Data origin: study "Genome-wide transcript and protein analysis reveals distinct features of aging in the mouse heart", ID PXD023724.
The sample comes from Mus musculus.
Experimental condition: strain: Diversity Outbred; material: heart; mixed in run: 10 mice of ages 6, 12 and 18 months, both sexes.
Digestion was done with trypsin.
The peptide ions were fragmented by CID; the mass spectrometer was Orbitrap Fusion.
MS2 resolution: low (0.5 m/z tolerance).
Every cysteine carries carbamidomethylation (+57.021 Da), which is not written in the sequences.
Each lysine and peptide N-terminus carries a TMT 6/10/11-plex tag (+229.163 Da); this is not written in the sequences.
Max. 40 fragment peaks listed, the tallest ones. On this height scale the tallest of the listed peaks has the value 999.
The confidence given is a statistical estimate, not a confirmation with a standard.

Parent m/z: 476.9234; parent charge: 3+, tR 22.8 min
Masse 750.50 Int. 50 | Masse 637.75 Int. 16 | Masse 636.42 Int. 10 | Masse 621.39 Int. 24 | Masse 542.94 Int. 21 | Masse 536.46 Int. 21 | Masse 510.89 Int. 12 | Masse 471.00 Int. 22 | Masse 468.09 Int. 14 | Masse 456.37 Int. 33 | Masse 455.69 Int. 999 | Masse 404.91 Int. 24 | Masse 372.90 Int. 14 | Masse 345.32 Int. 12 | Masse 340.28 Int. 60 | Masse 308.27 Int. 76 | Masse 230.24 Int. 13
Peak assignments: 340.28 y3++ +M(+15.99)RK; 404.91 y4++ +E; 542.94 y6++ +FE; 345.32 b1+ +D; 621.39 b3+ +FE; 750.50 b4+ +E; 471.00 precursor-H2O+++
Peptide matches:
1. DFEEM(+15.99)RK: high, 90%
Modifications: oxidation on M5
Elemental formula: C56[13C]8H103N13[15N]2O19S
Theoretical neutral mass: 1427.7484 Da
Explained intensity: 15%
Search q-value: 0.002
Source protein: Cytochrome c oxidase subunit 6C (Cox6c, Q9CPQ1)
Measured neutral mass: 1427.748 Da